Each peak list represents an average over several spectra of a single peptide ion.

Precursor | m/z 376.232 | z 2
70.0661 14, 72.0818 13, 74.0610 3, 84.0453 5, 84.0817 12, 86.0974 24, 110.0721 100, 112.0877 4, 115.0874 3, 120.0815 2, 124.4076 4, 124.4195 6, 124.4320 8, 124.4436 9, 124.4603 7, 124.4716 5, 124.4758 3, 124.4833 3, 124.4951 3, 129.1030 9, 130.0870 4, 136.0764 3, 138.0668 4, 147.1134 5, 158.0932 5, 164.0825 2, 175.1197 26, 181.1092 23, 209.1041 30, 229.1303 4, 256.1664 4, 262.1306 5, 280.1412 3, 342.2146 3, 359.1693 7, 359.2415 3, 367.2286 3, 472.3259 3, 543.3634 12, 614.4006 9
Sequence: HAAIIAR
Estimated confidence: 99%
PTMs: none; Molecular formula: C33H58N12O8; Theoretical neutral mass: 750.4501 Da; Explained intensity: 66%; Backbone bonds with an ion: 5 of 6
Annotated peaks:
* 175.1197 = y1 +R
* 359.2415 = y3 +IA
* 472.3259 = y4 +I
* 543.3634 = y5 +A
* 614.4006 = y6 +A
* 209.1041 = b2 +HA
* 280.1412 = b3 +A
* 158.0932 = y1-NH3
* 229.1303 = y2-NH3
* 342.2146 = y3-NH3
* 262.1306 = b3-H2O
* 181.1092 = a2
* 367.2286 = prec-H2O++
* 256.1664 = AAI internal
* 86.0974 = immonium L/I
* 110.0721 = immonium H
* 112.0877 = immonium R-NH3

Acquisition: In terms of species, the sample is from Escherichia coli. Fragmentation was carried out by HCD.